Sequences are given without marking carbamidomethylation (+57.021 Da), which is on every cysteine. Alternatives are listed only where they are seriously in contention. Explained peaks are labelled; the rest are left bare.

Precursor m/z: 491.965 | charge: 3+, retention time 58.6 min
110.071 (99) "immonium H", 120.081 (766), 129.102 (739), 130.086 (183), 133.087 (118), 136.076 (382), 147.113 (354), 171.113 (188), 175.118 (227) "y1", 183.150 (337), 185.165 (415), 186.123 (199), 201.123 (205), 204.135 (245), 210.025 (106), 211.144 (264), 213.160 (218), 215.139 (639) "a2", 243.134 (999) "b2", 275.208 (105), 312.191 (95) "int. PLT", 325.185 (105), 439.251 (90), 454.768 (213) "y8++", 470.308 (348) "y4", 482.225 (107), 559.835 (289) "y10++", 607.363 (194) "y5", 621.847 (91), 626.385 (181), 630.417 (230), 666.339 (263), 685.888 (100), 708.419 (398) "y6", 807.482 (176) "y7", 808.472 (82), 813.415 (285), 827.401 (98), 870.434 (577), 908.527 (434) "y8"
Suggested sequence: LEIPLTVTHPVVR
Estimated confidence: 99%
Modified residues: none
Monoisotopic mass: 1472.8715 Da
Intensity explained: 37%
From protein: Alpha-2-macroglobulin (A2M, P01023)
Observed mass: 1472.873 Da
Peptide ends: one end was not made by the enzyme
Order taken from the database: L1-E2, P4-L5, P10-V12

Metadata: Sample source (organism): Homo sapiens. Sample details: material: depleted plasma; time: baseline; treatment: none (pre-treatment); clinical group: axial spondyloarthritis, responder. Protein digestion was performed with trypsin. Note that the instrument was Q Exactive HF.